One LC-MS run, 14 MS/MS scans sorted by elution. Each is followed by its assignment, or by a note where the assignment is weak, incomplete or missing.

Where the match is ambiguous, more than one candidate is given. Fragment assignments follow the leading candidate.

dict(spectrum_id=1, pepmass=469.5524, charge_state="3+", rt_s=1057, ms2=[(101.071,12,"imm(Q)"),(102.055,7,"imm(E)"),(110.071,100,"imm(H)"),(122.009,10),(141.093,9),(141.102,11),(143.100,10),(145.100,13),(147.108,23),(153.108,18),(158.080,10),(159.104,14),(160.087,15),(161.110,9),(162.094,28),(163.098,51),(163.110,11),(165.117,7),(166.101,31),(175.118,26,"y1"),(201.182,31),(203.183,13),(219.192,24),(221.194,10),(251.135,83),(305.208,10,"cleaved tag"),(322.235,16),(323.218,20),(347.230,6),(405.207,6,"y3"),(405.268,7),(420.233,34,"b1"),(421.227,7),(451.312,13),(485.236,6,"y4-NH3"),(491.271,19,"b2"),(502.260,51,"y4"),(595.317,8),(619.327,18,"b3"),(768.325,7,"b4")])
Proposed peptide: (itraq8)-N(deam)AQC(mmts)HPTER, confident, 99%
Formula: C49[13C]7H91N18[15N]O19S2
Theoretical neutral mass: 1405.6385 Da
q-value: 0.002

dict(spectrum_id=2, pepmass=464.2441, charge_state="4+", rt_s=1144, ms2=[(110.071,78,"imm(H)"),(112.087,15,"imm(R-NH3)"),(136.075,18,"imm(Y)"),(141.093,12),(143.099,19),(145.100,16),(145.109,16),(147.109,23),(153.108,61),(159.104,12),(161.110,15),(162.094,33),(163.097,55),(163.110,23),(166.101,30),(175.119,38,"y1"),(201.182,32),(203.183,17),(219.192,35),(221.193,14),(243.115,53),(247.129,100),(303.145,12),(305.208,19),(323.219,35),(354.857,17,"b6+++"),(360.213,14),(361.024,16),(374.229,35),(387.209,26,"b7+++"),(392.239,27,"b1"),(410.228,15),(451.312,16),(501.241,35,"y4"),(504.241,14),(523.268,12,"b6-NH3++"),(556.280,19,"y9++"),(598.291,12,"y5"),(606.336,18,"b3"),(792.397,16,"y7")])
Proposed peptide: (itraq8)-SVN(deam)HYRPPPPNDR, fairly confident, 95%
Formula: C74[13C]7H124N25[15N]O24
Theoretical neutral mass: 1852.9487 Da
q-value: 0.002

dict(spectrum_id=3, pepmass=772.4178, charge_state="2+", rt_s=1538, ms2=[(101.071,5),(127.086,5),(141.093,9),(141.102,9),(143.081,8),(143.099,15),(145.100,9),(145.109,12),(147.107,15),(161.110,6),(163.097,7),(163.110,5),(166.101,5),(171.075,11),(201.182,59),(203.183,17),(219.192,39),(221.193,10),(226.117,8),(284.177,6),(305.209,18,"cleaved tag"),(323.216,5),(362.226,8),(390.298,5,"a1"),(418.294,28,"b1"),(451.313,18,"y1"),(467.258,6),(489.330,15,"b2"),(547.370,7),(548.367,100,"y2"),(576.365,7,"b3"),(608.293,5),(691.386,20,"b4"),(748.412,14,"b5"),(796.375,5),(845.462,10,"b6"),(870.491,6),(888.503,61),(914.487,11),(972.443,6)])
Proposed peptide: (itraq8)-IASDGPC(mmts)PK(itraq8) with an M+2 precursor, confident, 99%
Formula: C52[13C]14H112N16[15N]2O19S2
Theoretical neutral mass: 1540.8203 Da
Protein match: Serine protease inhibitor Kazal-type 4 (SPINK4, A0A0V1IBM3)
Protein positions: 114-122

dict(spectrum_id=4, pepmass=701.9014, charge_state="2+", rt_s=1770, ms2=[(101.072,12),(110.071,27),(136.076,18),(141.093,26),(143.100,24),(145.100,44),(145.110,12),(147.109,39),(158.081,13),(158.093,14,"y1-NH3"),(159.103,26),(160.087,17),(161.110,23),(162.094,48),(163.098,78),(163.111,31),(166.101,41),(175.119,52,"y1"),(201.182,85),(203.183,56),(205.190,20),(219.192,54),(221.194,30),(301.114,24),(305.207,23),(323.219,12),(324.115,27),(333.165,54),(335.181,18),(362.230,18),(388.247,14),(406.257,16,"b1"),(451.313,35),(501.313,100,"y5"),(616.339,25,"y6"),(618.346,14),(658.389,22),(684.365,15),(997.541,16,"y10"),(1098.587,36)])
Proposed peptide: (itraq8)-TGPNLN(deam)GIVGR, leaning, 70%

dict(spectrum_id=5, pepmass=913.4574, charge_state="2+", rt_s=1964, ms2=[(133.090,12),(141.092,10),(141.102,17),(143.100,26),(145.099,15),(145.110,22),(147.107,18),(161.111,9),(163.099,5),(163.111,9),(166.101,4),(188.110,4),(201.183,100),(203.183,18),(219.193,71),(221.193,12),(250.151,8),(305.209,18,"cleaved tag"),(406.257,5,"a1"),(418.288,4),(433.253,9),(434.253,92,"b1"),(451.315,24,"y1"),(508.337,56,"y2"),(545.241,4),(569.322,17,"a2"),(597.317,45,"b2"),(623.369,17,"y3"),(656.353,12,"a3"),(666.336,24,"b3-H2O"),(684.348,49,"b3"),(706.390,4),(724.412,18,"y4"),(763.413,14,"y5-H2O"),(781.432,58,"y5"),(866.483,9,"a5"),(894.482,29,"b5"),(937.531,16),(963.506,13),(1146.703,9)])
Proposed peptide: (itraq8)-EYSPLC(mmts)GTDGK(itraq8) with an M+2 precursor, confident, 99%
Formula: C64[13C]14H126N18[15N]2O25S2
Theoretical neutral mass: 1822.9055 Da
Protein match: Serine protease inhibitor Kazal-type 4 (SPINK4, A0A0V1IBM3)
Protein positions: 83-93

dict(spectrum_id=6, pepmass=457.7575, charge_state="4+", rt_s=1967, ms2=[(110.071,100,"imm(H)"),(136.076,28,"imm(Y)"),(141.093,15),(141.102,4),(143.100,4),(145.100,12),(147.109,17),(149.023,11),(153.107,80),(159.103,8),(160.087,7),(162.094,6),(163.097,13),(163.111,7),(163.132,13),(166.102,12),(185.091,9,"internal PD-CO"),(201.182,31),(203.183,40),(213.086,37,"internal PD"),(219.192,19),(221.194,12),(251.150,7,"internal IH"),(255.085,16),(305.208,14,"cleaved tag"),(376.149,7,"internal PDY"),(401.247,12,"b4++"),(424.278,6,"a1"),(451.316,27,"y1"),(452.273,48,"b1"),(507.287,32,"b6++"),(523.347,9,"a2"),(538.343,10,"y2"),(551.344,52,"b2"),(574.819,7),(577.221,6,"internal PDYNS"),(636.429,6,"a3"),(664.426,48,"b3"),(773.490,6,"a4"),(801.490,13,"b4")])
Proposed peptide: (itraq8)-FVIHPDYNSK(itraq8), confident, 99%
Formula: C71[13C]14H130N20[15N]2O22
Theoretical neutral mass: 1827.0140 Da
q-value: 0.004
Protein match: Transmembrane protease serine 9 (Tmprss9, A0A0V0Y9R9)
Protein positions: 130-139
Specificity: one end was not made by the enzyme

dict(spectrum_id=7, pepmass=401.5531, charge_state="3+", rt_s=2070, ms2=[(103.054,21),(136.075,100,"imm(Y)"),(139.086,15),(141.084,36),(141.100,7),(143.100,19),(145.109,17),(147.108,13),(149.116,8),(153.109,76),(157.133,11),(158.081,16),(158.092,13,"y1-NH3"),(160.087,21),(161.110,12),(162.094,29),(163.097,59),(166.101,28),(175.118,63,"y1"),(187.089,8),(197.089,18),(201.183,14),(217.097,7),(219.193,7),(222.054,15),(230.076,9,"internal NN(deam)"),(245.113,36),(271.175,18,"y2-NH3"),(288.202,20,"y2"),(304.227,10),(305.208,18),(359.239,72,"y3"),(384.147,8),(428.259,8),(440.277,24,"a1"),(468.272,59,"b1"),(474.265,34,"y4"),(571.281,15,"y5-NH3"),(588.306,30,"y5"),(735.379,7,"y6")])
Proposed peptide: (itraq8)-YFNN(deam)AIR, confident, 99%
Formula: C48[13C]7H83N14[15N]O15
Theoretical neutral mass: 1201.6398 Da
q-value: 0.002

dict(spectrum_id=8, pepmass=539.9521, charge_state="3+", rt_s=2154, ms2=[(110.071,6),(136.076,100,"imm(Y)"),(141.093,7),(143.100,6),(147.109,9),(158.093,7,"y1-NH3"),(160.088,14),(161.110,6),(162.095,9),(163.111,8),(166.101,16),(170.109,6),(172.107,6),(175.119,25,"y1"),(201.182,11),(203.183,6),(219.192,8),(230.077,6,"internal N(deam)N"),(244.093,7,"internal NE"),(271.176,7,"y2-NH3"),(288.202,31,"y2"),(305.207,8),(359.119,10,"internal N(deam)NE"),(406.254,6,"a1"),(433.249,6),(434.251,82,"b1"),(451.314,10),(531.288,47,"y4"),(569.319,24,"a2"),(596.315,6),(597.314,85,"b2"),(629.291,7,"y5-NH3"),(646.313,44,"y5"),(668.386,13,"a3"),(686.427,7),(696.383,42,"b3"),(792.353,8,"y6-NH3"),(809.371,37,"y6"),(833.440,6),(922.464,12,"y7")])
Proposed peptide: (itraq8)-EYVIYN(deam)NEIR, confident, 98%
Formula: C66[13C]7H112N17[15N]O23
Theoretical neutral mass: 1616.8353 Da
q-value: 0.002
Protein match: Chymotrypsin-like elastase family member 1 (CELA1, A0A0V1G1I2)
Protein positions: 599-608

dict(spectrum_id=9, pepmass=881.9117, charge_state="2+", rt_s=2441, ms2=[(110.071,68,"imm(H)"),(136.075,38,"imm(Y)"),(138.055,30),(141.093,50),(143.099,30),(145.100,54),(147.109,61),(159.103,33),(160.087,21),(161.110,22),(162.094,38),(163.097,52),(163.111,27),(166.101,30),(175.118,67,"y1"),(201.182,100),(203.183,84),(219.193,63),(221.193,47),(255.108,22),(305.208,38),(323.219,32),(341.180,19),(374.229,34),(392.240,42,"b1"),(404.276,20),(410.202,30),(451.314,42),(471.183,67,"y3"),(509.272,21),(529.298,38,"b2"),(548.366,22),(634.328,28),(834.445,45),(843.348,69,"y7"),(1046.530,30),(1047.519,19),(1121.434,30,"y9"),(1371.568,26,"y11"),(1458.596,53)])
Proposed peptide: (itraq8)-SHIYDASVDC(mmts)FR, confident, 99%
Formula: C69[13C]7H115N20[15N]O23S2
Theoretical neutral mass: 1761.8121 Da
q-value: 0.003
Specificity: one end was not made by the enzyme

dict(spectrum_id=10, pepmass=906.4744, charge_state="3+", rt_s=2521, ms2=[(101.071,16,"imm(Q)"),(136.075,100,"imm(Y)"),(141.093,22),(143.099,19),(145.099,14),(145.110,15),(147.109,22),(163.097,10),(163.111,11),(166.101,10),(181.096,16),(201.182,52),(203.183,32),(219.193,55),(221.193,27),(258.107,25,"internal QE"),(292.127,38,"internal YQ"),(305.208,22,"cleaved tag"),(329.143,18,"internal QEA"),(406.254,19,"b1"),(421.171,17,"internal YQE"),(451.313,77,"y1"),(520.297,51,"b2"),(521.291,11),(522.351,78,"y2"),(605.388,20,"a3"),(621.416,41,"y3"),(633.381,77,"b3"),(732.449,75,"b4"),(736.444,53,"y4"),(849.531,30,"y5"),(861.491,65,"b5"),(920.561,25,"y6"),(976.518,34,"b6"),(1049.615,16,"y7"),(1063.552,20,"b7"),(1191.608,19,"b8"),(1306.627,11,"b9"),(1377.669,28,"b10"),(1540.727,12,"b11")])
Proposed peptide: (itraq8)-TNIVEN(deam)SQN(deam)AYQEALDVAK(itraq8), confident, 98%
Formula: C103[13C]14H189N29[15N]2O42
Theoretical neutral mass: 2716.4017 Da
Protein match: 14-3-3-like protein 2 (ftt-2, A0A0V1ITI5)
Protein positions: 140-158

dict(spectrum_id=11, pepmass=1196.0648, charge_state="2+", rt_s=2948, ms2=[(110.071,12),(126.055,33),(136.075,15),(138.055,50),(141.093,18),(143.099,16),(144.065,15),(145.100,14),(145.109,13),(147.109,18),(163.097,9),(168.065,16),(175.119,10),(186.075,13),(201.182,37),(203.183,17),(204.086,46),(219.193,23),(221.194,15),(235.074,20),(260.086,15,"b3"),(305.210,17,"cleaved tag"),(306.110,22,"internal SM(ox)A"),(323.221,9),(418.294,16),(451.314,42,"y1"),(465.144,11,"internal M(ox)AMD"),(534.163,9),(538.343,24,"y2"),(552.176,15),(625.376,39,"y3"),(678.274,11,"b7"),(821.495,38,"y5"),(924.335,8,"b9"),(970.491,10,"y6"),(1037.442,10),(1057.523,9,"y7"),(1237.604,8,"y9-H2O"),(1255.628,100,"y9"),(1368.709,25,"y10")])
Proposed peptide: SDGLSM(ox)AMDVLPTSC(mmts)PVSSK(itraq8), fairly confident, 95%
Formula: C91[13C]7H167N24[15N]O35S4
Theoretical neutral mass: 2390.1144 Da
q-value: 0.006

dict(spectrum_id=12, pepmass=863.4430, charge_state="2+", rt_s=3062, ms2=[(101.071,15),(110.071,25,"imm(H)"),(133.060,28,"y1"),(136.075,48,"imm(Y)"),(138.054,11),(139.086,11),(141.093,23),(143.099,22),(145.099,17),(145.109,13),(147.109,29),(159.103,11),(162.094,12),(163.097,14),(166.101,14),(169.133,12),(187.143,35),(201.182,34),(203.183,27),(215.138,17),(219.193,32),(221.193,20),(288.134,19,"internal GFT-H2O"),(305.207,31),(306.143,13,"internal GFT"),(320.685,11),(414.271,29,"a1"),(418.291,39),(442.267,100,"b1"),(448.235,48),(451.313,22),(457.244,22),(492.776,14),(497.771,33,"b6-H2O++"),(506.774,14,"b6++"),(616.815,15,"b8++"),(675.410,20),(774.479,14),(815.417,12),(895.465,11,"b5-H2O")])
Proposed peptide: (itraq8)-HPTWSVYGFTLN, tentative, 55%

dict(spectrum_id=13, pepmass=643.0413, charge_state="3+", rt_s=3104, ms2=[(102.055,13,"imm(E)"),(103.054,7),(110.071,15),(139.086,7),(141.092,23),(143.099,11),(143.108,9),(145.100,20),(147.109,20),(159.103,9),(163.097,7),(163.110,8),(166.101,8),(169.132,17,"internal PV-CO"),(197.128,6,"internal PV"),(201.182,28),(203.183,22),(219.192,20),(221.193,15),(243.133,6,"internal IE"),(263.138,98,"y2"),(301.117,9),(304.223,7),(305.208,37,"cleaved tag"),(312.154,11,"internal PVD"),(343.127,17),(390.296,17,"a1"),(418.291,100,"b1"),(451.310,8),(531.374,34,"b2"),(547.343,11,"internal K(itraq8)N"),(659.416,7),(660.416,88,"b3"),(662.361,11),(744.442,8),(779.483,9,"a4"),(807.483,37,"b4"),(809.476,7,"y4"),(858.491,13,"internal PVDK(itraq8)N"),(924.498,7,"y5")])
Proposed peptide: (itraq8)-IIEFPVDK(itraq8)NPF, confident, 99%
Formula: C78[13C]14H143N19[15N]2O23
Theoretical neutral mass: 1926.1076 Da
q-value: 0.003
Specificity: one end was not made by the enzyme

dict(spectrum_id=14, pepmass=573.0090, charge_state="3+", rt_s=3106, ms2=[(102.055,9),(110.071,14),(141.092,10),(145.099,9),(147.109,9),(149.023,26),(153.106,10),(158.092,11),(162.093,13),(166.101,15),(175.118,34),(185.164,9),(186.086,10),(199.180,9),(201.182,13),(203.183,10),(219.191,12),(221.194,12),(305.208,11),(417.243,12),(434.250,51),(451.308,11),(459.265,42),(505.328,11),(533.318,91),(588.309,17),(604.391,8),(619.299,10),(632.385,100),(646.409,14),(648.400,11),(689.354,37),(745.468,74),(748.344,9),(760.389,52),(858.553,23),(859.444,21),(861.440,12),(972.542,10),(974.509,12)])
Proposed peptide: no peptide assigned

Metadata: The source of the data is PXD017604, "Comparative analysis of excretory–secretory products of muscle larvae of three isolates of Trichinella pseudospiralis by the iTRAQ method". Organism: Trichinella pseudospiralis. Excretory-secretory products of muscle larvae from three geographic isolates of Trichinella pseudospiralis (Russia, USA, Australia) were compared by iTRAQ-based quantitative proteomics. Each isolate was labelled with two iTRAQ channels, and all six were pooled, so every run holds all isolates. Sample details: material: excretory-secretory products of muscle larvae; time: muscle larva stage; isolates mixed: USA, Australia, Russia (2 channels each). Protease: trypsin. MS used: Q Exactive.